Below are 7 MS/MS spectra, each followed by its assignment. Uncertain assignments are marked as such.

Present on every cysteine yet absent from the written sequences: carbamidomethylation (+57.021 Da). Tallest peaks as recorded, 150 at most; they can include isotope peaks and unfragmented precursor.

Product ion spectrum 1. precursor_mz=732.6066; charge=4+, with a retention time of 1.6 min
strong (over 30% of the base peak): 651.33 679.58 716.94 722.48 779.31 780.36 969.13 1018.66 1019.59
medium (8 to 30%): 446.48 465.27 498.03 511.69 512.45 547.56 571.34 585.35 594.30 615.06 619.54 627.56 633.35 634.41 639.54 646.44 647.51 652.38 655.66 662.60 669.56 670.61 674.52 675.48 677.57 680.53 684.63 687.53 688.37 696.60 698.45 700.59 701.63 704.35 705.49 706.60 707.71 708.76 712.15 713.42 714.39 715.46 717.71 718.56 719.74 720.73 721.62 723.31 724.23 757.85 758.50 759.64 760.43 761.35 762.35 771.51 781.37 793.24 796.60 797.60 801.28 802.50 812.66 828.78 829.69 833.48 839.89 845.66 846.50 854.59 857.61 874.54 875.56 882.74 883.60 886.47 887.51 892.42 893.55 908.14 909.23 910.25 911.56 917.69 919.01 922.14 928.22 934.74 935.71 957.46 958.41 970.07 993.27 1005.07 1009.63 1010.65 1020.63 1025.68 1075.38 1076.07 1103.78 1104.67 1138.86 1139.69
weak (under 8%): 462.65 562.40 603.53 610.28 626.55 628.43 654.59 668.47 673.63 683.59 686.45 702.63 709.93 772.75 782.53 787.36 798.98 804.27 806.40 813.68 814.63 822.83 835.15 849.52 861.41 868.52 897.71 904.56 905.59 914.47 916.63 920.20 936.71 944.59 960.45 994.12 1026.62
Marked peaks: 465.27 y4, 594.30 y5, 651.33 y6, 722.48 y7, 779.31 y8, 892.42 y9, 911.56 b18++, 969.13 b19++, 1018.66 b20++, 1103.78 b22++, 652.38 y6 iso1, 723.31 y7 iso1, 780.36 y8 iso1, 893.55 y9 iso1
Candidates, best first:
- IGLGNFHALVACGGFSYGDVLGAGEGW(+3.99)AK 85%
- other 15%

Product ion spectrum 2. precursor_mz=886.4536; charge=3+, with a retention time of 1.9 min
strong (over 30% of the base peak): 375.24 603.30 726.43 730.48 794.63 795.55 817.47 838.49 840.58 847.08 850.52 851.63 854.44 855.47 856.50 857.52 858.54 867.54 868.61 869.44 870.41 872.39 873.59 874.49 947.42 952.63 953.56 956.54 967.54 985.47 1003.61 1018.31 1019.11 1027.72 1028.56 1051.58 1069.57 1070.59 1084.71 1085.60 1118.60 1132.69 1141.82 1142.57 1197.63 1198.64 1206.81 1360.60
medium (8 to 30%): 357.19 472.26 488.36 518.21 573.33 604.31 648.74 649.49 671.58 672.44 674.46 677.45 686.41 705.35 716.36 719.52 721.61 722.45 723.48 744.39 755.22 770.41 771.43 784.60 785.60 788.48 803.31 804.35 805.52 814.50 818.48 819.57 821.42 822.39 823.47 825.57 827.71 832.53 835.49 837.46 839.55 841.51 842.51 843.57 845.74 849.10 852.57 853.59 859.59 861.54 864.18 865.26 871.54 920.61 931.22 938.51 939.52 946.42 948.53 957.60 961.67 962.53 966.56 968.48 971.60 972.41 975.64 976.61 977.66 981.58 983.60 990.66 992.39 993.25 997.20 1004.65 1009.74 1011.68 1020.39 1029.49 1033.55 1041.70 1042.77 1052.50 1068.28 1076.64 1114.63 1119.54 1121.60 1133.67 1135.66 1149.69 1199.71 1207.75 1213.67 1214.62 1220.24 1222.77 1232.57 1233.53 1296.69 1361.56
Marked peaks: 375.24 y3, 488.36 y4, 603.30 y5, 716.36 y6, 817.47 y7, 946.42 y8, 1003.61 y9, 1118.60 y10, 1232.57 y11, 1360.60 y13, 730.48 y14++, 855.47 b8, 956.54 b9, 1069.57 b10, 649.49 b12++, 770.41 b15++, 971.60 b19++, 1142.57 b22++, 357.19 y3-H2O, 837.46 b8-H2O, 938.51 b9-H2O, 1051.58 b10-H2O, 604.31 y5 iso1, 818.48 y7 iso1, 957.60 b9 iso1, 1004.65 y9 iso1, 1052.50 b10-H2O iso1, 1070.59 b10 iso1, 1119.54 y10 iso1, 1233.53 y11 iso1, 1361.56 y13 iso1
Candidates, best first:
- VLAQDNTLTIQ(+0.98)VGANDGETIDIDLK 80%
- VLAQDNTLTIQVGAN(+0.98)DGETIDIDLK 10%
The peaks do not settle the modification site.

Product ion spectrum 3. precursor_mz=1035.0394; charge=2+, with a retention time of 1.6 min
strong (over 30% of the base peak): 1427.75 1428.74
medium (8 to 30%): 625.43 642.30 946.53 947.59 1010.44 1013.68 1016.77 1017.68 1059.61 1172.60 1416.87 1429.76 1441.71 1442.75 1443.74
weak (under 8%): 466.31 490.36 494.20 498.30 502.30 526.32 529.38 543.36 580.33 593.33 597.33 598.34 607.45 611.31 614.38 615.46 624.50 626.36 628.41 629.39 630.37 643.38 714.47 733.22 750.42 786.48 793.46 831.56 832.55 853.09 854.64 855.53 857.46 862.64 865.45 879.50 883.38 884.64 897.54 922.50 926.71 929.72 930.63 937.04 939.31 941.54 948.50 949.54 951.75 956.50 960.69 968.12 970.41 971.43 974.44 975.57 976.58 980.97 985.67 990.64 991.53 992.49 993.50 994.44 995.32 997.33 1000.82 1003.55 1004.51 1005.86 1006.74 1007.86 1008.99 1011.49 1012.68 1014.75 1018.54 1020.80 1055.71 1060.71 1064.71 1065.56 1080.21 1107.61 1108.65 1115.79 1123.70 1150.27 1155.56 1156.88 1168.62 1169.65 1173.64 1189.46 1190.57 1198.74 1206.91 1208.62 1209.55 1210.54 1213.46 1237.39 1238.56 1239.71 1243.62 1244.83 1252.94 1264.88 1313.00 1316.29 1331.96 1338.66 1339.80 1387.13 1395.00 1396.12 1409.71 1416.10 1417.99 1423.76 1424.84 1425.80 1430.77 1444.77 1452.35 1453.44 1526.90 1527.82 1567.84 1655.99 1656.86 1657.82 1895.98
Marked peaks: no assignments
Candidates, best first: unknown

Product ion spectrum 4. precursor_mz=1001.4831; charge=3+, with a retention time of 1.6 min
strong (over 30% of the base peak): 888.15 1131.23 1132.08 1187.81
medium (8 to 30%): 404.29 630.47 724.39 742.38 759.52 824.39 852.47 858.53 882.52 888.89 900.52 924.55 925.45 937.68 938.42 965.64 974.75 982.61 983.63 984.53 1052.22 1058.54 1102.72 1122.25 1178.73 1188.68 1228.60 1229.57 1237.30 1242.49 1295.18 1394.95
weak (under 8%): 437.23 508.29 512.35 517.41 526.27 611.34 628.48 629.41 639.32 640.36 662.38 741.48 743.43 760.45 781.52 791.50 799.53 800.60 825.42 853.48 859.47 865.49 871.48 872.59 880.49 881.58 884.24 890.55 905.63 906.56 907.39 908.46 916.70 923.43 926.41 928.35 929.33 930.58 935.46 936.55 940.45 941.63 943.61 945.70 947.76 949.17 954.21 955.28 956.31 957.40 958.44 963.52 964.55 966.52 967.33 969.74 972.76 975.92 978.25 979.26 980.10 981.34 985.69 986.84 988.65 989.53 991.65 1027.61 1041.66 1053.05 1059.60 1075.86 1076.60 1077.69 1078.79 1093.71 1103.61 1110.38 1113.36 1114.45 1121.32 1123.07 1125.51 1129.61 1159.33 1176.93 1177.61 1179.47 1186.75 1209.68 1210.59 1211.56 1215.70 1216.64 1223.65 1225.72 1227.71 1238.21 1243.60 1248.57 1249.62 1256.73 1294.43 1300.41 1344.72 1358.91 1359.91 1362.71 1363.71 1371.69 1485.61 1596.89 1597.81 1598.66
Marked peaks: 852.47 y7, 888.15 y15++, 937.68 y16++, 1052.22 y18++, 1102.72 y19++, 1131.23 y20++, 1187.81 y21++, 1237.30 y22++, 1394.95 y25++, 629.41 b6, 742.38 b7, 799.53 b8, 900.52 b9, 1129.61 b11, 1228.60 b12, 1242.49 b23++, 1122.25 y20-H2O++, 724.39 b7-H2O, 882.52 b9-H2O, 983.63 b10-H2O, 743.43 b7 iso1, 853.48 y7 iso1, 1229.57 b12 iso1
Candidates, best first:
- TLAQ(+0.98)DVLGTTQVPYGDEVFDFGKPFEK 80%
- other 20%

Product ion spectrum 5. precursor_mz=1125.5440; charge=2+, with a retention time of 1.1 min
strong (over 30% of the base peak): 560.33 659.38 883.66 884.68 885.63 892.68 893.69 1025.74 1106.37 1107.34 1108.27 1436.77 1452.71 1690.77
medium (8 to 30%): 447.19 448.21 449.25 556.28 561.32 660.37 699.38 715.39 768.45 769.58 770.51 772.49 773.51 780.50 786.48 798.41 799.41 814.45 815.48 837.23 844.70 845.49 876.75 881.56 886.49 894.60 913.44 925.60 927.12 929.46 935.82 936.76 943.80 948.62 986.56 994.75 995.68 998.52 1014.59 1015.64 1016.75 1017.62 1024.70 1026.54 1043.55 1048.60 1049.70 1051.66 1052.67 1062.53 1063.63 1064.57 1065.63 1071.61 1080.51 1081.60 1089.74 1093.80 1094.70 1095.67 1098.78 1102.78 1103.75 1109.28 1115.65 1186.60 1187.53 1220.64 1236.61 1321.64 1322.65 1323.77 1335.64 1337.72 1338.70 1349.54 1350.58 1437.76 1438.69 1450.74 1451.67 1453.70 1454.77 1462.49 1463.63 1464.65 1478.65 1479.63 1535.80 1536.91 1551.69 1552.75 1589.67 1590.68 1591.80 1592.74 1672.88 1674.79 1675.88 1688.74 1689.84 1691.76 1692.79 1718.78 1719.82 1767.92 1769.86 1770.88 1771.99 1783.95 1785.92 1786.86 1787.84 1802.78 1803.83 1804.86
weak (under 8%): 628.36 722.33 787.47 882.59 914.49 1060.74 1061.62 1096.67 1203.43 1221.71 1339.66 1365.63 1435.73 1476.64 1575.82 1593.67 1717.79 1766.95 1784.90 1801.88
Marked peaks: no assignments
Candidates, best first: no peptide assigned

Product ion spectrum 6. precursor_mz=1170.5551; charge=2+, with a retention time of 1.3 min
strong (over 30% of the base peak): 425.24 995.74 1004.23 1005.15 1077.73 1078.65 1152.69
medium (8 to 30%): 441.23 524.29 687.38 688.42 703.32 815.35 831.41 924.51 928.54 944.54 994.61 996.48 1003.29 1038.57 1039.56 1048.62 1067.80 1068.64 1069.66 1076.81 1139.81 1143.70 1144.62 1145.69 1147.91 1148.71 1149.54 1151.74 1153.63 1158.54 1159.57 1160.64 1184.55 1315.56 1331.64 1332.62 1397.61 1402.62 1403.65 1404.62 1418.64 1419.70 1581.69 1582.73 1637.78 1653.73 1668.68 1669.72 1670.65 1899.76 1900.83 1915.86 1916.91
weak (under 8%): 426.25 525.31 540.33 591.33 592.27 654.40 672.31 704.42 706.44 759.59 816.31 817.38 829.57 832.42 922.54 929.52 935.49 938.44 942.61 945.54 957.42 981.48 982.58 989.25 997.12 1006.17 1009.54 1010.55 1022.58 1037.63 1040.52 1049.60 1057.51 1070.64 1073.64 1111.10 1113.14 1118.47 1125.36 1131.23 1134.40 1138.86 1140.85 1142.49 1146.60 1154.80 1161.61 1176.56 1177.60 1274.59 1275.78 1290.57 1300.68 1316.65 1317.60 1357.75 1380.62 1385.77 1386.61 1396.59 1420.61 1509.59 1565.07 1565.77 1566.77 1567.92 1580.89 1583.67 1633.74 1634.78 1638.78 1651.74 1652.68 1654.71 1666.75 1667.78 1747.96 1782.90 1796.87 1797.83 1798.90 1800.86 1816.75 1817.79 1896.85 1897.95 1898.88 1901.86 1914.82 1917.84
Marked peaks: no assignments
Candidates, best first: no peptide assigned

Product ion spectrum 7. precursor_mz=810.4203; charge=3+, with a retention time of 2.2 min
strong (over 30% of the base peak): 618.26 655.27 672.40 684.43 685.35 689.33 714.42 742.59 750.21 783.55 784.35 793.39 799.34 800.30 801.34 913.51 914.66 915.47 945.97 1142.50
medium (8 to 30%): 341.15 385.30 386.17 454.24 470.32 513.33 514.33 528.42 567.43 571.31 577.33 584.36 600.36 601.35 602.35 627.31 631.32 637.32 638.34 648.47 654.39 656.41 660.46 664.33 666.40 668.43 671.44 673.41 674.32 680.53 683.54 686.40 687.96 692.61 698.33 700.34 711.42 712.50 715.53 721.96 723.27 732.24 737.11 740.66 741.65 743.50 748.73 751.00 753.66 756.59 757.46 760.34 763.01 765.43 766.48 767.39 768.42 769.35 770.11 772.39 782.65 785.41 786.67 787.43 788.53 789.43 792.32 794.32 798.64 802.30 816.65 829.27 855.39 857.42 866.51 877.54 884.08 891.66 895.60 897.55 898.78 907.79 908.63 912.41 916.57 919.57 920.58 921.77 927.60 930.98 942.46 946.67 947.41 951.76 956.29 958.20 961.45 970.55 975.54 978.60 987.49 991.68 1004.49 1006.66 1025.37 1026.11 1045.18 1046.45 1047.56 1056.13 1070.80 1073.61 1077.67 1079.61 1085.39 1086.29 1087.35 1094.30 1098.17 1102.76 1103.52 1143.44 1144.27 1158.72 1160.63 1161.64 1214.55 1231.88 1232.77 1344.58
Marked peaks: no assignments
Candidates, best first: none found

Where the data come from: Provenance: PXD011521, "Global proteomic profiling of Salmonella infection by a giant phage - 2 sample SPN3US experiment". The digestion used trypsin. Data acquired on LTQ Orbitrap Velos. MS2 resolution: low (0.5 m/z tolerance).